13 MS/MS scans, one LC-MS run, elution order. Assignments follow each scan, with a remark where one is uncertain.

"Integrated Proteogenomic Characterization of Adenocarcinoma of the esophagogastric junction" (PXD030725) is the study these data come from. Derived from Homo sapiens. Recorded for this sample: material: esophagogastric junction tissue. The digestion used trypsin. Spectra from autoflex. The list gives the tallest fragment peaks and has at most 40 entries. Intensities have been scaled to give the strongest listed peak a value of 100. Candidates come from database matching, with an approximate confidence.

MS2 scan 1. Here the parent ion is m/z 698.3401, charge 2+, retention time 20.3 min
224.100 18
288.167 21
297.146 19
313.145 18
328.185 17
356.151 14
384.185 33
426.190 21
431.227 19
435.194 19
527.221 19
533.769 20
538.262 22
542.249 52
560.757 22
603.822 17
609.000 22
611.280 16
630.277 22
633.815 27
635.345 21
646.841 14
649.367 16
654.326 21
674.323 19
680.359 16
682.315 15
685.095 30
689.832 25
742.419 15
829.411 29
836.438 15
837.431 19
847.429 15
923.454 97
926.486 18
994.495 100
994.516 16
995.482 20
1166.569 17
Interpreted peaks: y8 at 836.438, y9 +S at 923.454, y10 +A at 994.495, y12 +TA at 1166.569, y14-NH3^2 at 654.326, b4-H2O at 313.145, b5-H2O at 384.185, b7-H2O at 542.249, parent-NH3^2 at 689.832
Top candidate: AASTAASSAAQNAFK
Reliability: 0.80
Alternatives: none found
Neutral mass: 1394.666 Da

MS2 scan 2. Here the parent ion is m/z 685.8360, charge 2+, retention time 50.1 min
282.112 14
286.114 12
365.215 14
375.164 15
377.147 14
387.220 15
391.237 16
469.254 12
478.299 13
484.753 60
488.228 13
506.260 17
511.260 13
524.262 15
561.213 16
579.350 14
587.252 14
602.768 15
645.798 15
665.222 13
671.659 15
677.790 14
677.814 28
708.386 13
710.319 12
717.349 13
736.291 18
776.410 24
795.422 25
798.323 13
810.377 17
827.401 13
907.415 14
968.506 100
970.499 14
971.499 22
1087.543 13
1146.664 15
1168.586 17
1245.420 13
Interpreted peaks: y3 +AFK at 365.215, y4 +I at 478.299, y5 +T at 579.350, y6 +E at 708.386, y8 +PY at 968.506, y8^2 at 484.753, y10 +AE at 1168.586
Top candidate: MAAEPYETIAFK
Reliability: 0.99
Alternatives: none found
Neutral mass: 1369.657 Da; Peptide ends: one end was not made by the enzyme; Residues the ladder does not order: M1-A2, A3-E4, P5-Y6, A10-K12

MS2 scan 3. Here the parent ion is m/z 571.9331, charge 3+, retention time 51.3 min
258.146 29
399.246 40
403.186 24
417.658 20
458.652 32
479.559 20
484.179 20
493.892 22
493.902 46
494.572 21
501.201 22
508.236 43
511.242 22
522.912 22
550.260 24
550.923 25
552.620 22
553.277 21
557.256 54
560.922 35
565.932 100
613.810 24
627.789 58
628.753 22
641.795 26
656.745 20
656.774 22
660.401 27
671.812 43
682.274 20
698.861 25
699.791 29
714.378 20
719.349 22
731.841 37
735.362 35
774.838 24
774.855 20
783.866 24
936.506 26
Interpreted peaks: y6 at 719.349, y2-H2O at 258.146, b9-H2O^2 at 553.277, parent-H2O^3 at 565.932
Top candidate: M[Oxidation]VQEAEKYKAEDEK
Reliability: 0.20
Alternatives: FSHEEIAMATVTALR, carrying a calcium ion in place of two protons (+37.947 Da) at an undetermined site (0.10)
The fragments do not clearly separate these candidates.
Neutral mass: 1712.777 Da

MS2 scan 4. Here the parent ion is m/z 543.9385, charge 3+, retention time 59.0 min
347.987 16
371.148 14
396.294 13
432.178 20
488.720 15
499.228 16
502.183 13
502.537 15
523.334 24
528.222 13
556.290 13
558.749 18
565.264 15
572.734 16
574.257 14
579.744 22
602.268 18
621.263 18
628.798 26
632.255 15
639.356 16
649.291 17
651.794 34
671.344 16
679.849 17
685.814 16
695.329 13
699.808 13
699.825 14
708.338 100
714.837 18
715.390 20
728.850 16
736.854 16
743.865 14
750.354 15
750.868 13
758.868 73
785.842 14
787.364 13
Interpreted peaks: none made
Top candidate: unidentified
Neutral mass: 1628.794 Da

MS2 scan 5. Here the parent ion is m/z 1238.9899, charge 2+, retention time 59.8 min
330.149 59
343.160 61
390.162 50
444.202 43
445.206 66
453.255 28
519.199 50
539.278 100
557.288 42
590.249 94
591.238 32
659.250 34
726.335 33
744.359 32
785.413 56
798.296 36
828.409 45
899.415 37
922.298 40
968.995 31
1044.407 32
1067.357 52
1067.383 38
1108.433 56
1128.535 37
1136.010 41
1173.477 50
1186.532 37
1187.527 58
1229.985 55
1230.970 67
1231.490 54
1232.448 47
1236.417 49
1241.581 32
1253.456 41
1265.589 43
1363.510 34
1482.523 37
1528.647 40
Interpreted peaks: y4 at 390.162, y5 +E at 519.199, y6 +A at 590.249, y8 +D[Cation:Na]A at 798.296, b3 +DNL at 343.160, b4 +T at 444.202, b5 +L at 557.288, b5-H2O at 539.278, b6-NH3 at 726.335, b11-H2O at 1186.532, b11-NH3 at 1187.527, parent-H2O^2 at 1229.985
Top candidate: DNLTLWTSDSAGEEC[Carbamidomethyl]DAAEGAEN, carrying a sodium ion in place of a proton (+21.982 Da) at an undetermined site
Reliability: 0.40
Alternatives: none found
Neutral mass: 2475.965 Da

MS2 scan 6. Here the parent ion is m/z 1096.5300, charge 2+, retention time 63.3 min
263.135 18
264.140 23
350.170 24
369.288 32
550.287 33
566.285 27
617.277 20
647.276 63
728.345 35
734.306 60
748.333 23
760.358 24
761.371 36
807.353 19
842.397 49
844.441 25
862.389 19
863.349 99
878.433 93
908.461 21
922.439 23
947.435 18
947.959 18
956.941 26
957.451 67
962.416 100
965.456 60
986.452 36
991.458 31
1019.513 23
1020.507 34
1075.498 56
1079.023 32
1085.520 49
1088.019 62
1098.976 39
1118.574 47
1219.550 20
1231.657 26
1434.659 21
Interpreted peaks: y2 +PF at 263.135, y3 +S at 350.170, y5 +LS at 550.287, y9 at 922.439, b6 at 728.345, b7 +N at 842.397, b9 +SG at 986.452, b10 +V at 1085.520, b17^2 at 878.433, b19^2 +SS at 965.456, b19-NH3^2 at 956.941, parent-NH3^2 at 1088.019
Top candidate: RVEDEVNSGVGQDGSLLSSPF
Reliability: 0.90
Alternatives: none found
Neutral mass: 2191.045 Da; Peptide ends: one end was not made by the enzyme; Residues the ladder does not order: R1-V6, S8-G9, G11-Q12, D13-L16, P20-F21

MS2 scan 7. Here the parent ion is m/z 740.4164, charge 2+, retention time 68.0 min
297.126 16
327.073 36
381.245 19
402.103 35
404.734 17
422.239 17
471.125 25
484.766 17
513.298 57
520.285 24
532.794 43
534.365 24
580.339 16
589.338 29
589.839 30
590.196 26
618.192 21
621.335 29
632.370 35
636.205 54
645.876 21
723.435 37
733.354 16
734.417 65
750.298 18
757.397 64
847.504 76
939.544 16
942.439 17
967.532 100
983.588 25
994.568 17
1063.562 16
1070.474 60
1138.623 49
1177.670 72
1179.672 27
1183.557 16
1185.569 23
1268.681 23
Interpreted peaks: y5 at 513.298, y7 +PL at 723.435, b8 at 757.397, b10 +PL at 967.532, b11^2 +P at 532.794, b12 +L at 1177.670, b12^2 at 589.338, b13^2 +L at 645.876, b12-H2O^2 at 580.339, int. PLLG at 381.245, int. PLPLL at 534.365, b12^2 M+1 at 589.839
Top candidate: GHLPPGPTPLPLLGN
Reliability: 0.85
Alternatives: none found
Neutral mass: 1478.818 Da; Peptide ends: one end was not made by the enzyme; Residues the ladder does not order: G1-T8, P9-L10, G14-N15

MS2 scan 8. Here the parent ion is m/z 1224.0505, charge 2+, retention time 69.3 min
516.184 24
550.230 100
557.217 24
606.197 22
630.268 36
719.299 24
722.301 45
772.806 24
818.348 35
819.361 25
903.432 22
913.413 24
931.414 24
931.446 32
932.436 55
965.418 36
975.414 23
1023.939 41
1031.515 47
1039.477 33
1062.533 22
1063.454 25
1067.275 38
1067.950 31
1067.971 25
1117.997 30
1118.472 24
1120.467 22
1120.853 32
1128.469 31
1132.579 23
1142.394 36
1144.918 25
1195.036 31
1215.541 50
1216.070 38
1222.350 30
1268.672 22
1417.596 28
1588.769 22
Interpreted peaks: y4 at 550.230, y6 +TA at 722.301, y8 +GW at 965.418, y9 +Y at 1128.469, y12 +TST at 1417.596, y16^2 at 975.414, y17^2 +P at 1023.939, y19^2 +TS at 1117.997, b7 at 818.348, b8 +I at 931.446, b8-H2O at 913.413, parent-NH3^2 at 1215.541
Top candidate: LVTSPC[Carbamidomethyl]C[Carbamidomethyl]IVTSTYGWTAN[Deamidated]MER
Reliability: 0.95
Alternatives: none found
Neutral mass: 2446.086 Da; Residues the ladder does not order: L1-V2, T3-S4, T10-T12, G14-W15, T16-A17, N18-R21

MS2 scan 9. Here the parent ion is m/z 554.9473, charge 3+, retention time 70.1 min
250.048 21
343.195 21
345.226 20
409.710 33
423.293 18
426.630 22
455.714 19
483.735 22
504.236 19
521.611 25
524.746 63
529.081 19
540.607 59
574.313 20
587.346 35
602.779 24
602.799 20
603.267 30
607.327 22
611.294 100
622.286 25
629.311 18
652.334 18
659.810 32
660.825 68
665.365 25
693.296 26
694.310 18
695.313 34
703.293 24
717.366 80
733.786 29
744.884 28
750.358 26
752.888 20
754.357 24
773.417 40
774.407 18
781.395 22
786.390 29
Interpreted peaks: y3 +LGR at 345.226, y5 +EL at 587.346, y8^2 +VGE[Cation:Ca] at 455.714, y9^2 +P at 504.236, y11^2 +DV at 611.294, y12^2 +V at 660.825, y13^2 +I at 717.366, y14^2 +A at 752.888, y15^2 +G at 781.395, b4 at 343.195, y11-NH3^2 at 602.779
Top candidate: TGAIVDVPVGEELLGR and a calcium ion in place of two protons (+37.947 Da), position not fixed by the fragments
Reliability: 0.90
Alternatives: none found
Neutral mass: 1661.820 Da

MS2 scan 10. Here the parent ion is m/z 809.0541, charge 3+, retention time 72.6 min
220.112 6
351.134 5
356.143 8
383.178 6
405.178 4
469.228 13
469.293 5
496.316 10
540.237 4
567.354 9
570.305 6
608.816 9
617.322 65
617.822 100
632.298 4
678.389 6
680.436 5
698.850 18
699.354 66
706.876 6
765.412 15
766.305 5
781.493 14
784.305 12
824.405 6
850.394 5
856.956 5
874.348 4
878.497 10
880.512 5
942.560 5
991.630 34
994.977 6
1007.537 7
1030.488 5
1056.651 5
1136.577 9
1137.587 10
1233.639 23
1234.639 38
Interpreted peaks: y5 at 567.354, y6 +I at 680.436, y7 +T at 781.493, y9 +PL at 991.630, y9^2 at 496.316, b5 at 540.237, b7 +DE at 784.305, b7-H2O at 766.305
Top candidate: FGYATDETEEC[Carbamidomethyl]MPLTIVLAHK
Reliability: 0.90
Alternatives: none found
Neutral mass: 2424.140 Da; Peptide ends: one end was not made by the enzyme; Residues the ladder does not order: F1-T5, D6-E7, T8-M12, P13-L14, V17-K21

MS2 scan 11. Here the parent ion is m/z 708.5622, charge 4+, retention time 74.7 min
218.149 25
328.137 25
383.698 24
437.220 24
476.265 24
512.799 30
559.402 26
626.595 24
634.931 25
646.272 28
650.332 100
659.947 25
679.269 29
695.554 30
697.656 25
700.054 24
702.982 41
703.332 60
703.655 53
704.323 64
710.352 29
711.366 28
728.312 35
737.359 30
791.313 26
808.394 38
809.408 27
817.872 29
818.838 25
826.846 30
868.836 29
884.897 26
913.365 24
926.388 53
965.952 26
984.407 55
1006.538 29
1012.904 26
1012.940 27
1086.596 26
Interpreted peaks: y4 at 476.265, y6 +SS at 650.332, y7 +S at 737.359, y8 +A at 808.394, y18^2 at 984.407, b15^2 at 926.388, y14-H2O^2 at 704.323
Top candidate: EKLC[Carbamidomethyl]YVALDFENEMATAASSSSLEK + a calcium ion in place of two protons (+37.947 Da) (site open)
Reliability: 0.40
Alternatives: none found
Neutral mass: 2830.220 Da

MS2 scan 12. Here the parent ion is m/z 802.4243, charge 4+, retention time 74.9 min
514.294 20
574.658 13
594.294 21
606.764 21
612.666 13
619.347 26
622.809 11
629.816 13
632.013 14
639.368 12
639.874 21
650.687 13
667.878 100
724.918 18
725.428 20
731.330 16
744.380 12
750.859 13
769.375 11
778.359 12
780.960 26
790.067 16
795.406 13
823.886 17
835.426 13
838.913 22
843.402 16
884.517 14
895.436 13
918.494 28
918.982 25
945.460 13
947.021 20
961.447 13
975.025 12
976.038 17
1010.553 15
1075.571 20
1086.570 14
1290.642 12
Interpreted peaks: y10^2 at 619.347, y11^2 +P at 667.878, y13^2 +IL at 780.960, y15^2 +DC[Carbamidomethyl] at 918.494, y15^3 at 612.666, y16^2 +L at 975.025, y17^2 +A at 1010.553, b8 at 731.330, b10 +TL at 945.460, b12^2 +LE at 594.294, b13^2 +A at 629.816, b16^2 +LDC[Carbamidomethyl] at 823.886
Top candidate: KDGNASGTTLLEALDC[Carbamidomethyl]ILPPTRPTD[Carbamidomethyl]KPLR
Reliability: 0.20
Alternatives: KDGNASGTTLLEALDC[Carbamidomethyl]ILPPTRPTDK[Carbamidomethyl]PLR (0.15)
Localization is not certain.
Neutral mass: 3205.668 Da

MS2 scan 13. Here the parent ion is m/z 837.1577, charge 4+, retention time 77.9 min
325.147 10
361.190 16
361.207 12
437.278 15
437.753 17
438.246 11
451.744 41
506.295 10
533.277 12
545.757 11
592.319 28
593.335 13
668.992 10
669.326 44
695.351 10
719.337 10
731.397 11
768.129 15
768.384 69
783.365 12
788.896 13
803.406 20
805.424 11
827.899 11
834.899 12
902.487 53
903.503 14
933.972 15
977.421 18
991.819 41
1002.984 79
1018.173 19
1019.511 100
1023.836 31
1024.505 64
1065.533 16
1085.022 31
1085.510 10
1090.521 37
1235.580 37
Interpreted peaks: y2 +WR at 361.190, y5 +DKD at 719.337, y7 +EE at 977.421, y8 +L at 1090.521, y8^2 at 545.757, y17^2 at 1002.984, y17^3 at 668.992, y26^3 at 1023.836, y26^4 at 768.129, b14-NH3^2 at 783.365, b18-H2O^2 at 1019.511, int. PPLFH at 592.319
Top candidate: FEPPLFHPNVYPSGTVC[Carbamidomethyl]LSILEEDKDWR
Reliability: 0.60
Alternatives: none found
Neutral mass: 3344.602 Da